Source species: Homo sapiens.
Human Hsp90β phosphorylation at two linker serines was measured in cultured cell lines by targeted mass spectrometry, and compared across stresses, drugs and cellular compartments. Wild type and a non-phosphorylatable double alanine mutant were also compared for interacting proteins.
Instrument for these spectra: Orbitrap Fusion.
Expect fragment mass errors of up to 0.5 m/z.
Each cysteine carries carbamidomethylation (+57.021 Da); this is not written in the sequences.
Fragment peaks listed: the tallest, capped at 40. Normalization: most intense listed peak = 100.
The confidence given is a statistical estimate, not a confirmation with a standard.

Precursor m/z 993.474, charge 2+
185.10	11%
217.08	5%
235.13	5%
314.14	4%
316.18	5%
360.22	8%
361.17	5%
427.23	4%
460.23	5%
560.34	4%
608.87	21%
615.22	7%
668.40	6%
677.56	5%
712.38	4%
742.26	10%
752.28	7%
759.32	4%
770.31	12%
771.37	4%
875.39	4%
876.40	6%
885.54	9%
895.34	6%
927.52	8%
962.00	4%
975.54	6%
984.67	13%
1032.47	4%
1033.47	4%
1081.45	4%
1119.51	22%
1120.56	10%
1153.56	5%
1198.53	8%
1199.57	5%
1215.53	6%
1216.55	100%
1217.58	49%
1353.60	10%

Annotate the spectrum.
185.10: y1+
712.38: y5+
875.39: y6+
1119.51: y8+
560.34: y8++
1216.55: y9+
608.87: y9++
1353.60: y10+
885.54: y14++
217.08: b2+
316.18: b3+
770.31: b7+
1198.53: y9-H2O+
876.40: y14-H2O++
615.22: b6-H2O+
752.28: b7-H2O+
742.26: a7+
984.67: precursor-H2O++
771.37: b7+ iso1
1120.56: y8+ iso1
1217.58: y9+ iso1

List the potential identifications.
TDVSTEHPPFYYNIHR(+10.01) - 99%

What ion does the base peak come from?
The peak at m/z 1216.55 is assigned to y9+, which represents the last 9 residues (PPFYYNIHR), charge 1+.

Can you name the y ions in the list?
y1, y5, y6, y8, y9, y10 and y14.